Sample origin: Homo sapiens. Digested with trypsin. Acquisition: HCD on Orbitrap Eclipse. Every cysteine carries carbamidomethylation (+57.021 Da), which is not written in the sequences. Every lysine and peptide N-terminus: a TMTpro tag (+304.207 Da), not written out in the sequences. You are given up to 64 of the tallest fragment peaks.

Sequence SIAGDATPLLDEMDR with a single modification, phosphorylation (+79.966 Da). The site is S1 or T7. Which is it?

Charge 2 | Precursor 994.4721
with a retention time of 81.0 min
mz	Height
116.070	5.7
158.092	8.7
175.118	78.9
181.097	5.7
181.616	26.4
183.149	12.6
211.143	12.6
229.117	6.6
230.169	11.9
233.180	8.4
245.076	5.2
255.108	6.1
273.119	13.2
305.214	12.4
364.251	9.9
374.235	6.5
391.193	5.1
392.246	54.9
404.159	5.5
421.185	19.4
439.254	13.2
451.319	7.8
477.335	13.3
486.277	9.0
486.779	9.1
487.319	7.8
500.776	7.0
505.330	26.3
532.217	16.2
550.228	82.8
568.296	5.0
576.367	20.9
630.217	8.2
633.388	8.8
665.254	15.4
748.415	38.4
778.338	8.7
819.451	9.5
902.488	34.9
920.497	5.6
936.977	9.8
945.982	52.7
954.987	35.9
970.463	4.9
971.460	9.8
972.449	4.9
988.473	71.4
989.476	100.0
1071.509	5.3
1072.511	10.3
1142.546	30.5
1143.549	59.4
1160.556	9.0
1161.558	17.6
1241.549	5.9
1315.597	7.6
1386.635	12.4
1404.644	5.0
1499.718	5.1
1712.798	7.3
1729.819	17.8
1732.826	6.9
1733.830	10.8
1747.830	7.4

The answer is T7, corresponding to SIAGDAT[+79.9663]PLLDEMDR. T7 fits b1+ at 392.246, b2+ at 505.330 and b5+ at 748.415; the alternative, S1, fails to.

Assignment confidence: firm
Annotation: 158.092 = y1-NH3+, 175.118 = y1+, 183.149 = internal PL-CO, 211.143 = internal PL, 229.117 = internal LD, 245.076 = internal DE, 273.119 = y2-NH3+, 305.214 = whole tag, 364.251 = a1+, 392.246 = b1+, 404.159 = y3-NH3+, 421.185 = y3+, 439.254 = internal PLLD, 477.335 = a2+, 487.319 = b2-H2O+, 505.330 = b2+, 532.217 = y4-H2O+, 550.228 = y4+, 568.296 = internal PLLDE, 576.367 = b3+, 633.388 = b4+, 665.254 = y5+, 748.415 = b5+, 778.338 = y6+, 819.451 = b6+, 902.488 = b7-H3PO4+, 970.463 = y8-H2O+, 988.473 = y8+, 1071.509 = y9-H3PO4+, 1142.546 = y10-H3PO4+